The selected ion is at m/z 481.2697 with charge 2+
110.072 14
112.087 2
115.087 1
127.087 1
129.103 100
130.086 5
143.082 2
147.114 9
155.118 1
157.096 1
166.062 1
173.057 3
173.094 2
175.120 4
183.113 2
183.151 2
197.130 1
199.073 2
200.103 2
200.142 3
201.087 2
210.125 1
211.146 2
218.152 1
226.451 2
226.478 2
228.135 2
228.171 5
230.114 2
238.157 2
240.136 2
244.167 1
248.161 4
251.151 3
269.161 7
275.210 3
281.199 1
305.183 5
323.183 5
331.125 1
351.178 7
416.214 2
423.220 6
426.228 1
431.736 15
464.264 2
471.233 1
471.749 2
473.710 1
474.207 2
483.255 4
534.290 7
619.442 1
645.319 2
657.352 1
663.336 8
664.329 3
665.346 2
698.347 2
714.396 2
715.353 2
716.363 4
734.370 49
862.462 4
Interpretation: VKAETQGTK (confidence 0.99)
PTMs: none
Monoisotopic mass: 960.5240 Da
Intensity explained: 67%
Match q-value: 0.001
Neutral mass: 960.525 Da
Explained peaks: y1 (147.114), y2 (248.161), y3 (305.183), y5 (534.290), y6 (663.336), y7 (734.370), y8 (862.462), y8²⁺ (431.736), b2 (228.171), b6 (657.352), y1-H2O (129.103), y1-NH3 (130.086), y4-NH3 (416.214), y6-H2O (645.319), y7-H2O (716.363), y8-NH3²⁺ (423.220), b2-NH3 (211.146), b3-H2O (281.199)

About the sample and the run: Proteins were digested with trypsin. These are HCD spectra.